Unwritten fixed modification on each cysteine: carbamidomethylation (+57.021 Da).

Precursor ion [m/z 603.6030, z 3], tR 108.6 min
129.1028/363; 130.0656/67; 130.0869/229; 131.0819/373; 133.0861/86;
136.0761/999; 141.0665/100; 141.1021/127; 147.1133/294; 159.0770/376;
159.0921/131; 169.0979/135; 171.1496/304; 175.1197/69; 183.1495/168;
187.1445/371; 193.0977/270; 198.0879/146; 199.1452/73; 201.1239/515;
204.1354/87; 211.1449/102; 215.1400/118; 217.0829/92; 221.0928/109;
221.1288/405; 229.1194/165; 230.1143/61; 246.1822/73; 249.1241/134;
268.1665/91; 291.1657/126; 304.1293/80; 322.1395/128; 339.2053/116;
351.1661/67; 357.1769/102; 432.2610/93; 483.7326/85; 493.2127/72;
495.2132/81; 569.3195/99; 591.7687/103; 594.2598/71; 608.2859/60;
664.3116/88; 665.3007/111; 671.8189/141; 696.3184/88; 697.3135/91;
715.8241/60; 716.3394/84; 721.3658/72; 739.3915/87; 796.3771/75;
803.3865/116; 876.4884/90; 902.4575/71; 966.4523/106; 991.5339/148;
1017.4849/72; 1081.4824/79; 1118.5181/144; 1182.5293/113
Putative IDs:
1. ASGYTFTDYSM[Oxidation]HWVK: 0.99
Modifications: oxidation on M11
Elemental formula: C83H113N19O25S
Monoisotopic mass: 1807.7876 Da
Mass error: -0.2 ppm
Bond coverage: 11 of 14
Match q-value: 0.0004
Precursor neutral mass: 1807.787 Da
Order taken from the database: A1-S2, G3-Y4, S10-M11
Fragment assignments: {"y1-H2O": 129.1028, "y1-NH3": 130.0869, "a2": 131.0819, "immonium Y": 136.0761, "b2-H2O": 141.0665, "y1": 147.1133, "b2": 159.0770, "immonium W": 159.0921, "b3-H2O": 198.0879, "y2": 246.1822, "internal GYT-H2O": 304.1293, "internal GYT": 322.1395, "y3": 432.2610, "y7++": 483.7326, "y4": 569.3195, "y9++": 591.7687, "y10++": 665.3007, "y11++": 715.8241, "y6-CH4SO": 739.3915, "y6": 803.3865, "y7-CH4SO": 902.4575, "y7": 966.4523, "y8-CH4SO": 1017.4849, "y8": 1081.4824, "y9": 1182.5293}

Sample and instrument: enzyme=trypsin. Spectra from Q Exactive HF, fragmentation method HCD.